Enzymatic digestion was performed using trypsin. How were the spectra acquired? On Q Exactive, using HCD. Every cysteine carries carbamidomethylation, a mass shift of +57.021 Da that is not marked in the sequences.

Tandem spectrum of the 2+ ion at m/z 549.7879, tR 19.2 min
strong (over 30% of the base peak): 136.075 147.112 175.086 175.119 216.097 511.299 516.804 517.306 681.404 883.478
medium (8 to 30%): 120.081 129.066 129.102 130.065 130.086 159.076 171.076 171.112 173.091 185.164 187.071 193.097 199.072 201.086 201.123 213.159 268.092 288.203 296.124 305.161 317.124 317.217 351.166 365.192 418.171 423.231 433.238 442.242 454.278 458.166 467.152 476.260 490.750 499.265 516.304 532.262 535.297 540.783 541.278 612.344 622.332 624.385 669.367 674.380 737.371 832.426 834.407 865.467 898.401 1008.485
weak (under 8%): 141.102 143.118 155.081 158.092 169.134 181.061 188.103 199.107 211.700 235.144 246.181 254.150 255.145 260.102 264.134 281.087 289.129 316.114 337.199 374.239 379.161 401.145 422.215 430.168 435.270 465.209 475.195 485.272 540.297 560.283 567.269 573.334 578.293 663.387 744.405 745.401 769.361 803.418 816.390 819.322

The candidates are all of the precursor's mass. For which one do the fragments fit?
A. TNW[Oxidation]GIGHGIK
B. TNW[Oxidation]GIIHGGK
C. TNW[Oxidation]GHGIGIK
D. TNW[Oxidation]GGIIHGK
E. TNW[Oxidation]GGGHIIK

TNW[Oxidation]GIGHGIK, listed as A. Matching the b and y ions to the spectrum gives 12 for A, 10 for B, 10 for C, 10 for D and 9 for E.

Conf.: 90%
What each peak is:
129.10,y1-H2O
130.09,y1-NH3
147.11,y1
188.10,a2
199.07,b2-NH3
216.10,b2
317.22,y3
365.19,int. GIGH
401.15,b3-NH3
418.17,b3
442.24,y8++
454.28,y4
458.17,b4-NH3
475.20,b4
490.75,y9-NH3++
499.27,y9++
511.30,y5
540.78,p-H2O++
541.28,p-NH3++
624.39,y6
681.40,y7
883.48,y8